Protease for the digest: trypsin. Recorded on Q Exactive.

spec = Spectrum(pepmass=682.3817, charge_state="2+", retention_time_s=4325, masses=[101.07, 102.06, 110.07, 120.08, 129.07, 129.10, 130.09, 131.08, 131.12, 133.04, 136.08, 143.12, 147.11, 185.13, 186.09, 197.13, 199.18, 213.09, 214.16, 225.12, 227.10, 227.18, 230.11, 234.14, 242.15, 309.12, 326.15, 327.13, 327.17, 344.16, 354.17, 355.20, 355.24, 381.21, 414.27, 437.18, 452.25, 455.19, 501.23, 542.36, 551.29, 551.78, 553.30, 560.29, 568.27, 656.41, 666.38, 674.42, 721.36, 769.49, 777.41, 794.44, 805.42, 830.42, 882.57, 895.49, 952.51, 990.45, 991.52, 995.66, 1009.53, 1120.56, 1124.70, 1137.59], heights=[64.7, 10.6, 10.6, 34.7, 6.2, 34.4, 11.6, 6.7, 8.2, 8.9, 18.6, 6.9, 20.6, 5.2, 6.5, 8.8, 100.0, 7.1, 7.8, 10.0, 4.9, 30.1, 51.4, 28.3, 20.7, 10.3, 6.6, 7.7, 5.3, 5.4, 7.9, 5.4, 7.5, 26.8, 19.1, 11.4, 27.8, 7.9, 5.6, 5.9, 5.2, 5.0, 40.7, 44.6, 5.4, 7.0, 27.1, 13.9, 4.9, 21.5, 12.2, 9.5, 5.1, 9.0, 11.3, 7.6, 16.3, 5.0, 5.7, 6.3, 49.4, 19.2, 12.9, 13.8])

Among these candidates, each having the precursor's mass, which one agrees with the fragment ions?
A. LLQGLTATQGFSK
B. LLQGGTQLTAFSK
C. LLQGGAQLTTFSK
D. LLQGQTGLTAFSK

B; LLQGGTQLTAFSK. Matched b and y ions stand at 8 for A, 13 for B, 9 for C and 11 for D.

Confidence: very strong, 99%
Annotation:
ion	m/z
imm Q	101.07
imm F	120.08
y1-H2O+	129.10
y1-NH3+	130.09
y1+	147.11
int(QG)	186.09
a2+	199.18
int(LQ-CO)	214.16
b2+	227.18
int(TQ)	230.11
y2+	234.14
int(LQ)	242.15
int(QGGT)	344.16
b3+	355.24
y3+	381.21
y4+	452.25
y5+	553.30
y11-H2O++	560.29
y6+	666.38
y7-NH3+	777.41
y7+	794.44
y8+	895.49
y9+	952.51
y10-H2O+	991.52
y10+	1009.53
y11-NH3+	1120.56
y11+	1137.59